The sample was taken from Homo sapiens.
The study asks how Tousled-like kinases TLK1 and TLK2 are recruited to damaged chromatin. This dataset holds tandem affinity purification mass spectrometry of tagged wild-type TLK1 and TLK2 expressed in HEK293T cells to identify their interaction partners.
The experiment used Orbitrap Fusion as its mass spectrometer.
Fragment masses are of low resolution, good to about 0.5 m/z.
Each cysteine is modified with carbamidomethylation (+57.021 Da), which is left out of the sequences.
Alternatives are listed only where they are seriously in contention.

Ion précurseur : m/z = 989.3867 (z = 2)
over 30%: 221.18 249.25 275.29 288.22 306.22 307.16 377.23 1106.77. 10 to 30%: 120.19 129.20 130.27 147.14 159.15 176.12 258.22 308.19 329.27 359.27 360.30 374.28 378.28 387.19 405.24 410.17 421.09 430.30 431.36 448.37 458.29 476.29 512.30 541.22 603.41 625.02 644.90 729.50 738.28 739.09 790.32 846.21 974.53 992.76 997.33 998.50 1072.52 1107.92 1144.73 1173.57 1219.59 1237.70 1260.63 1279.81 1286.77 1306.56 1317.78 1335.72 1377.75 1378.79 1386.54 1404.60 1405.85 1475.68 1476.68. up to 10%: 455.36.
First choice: FTGVASGSTGS[Phospho]TGSCS[Phospho]VGAK
Confidence in the match: unlikely, 15%
Next best: FTGVASGSTGST[Phospho]GSCS[Phospho]VGAK (unlikely, 15%); FTGVAS[Phospho]GSTGSTGSCS[Phospho]VGAK (unlikely, 10%); FTGVASGSTGS[Phospho]TGS[Phospho]CSVGAK (unlikely, 10%)
Positional isomers that this scan does not fully resolve.
Observed mass: 1976.759 Da
Fragment annotation under the best match: 129.20 y_1-H2O, 147.14 y_1, 221.18 a_2, 249.25 b_2, 258.22 y_3-NH3, 275.29 y_3, 288.22 b_3-H2O, 306.22 b_3, 374.28 y_4, 377.23 a_4, 387.19 b_4-H2O, 405.24 b_4, 448.37 a_5, 458.29 b_5-H2O, 476.29 b_5, 541.22 y_5, 603.41 y_6-H3PO4, 1072.52 y_11-H3PO4, 1173.57 y_12-H3PO4, 1260.63 y_13-H3PO4, 1404.60 y_15-H3PO4, 1475.68 y_16-H3PO4, 1476.68 y_16-H3PO4 iso1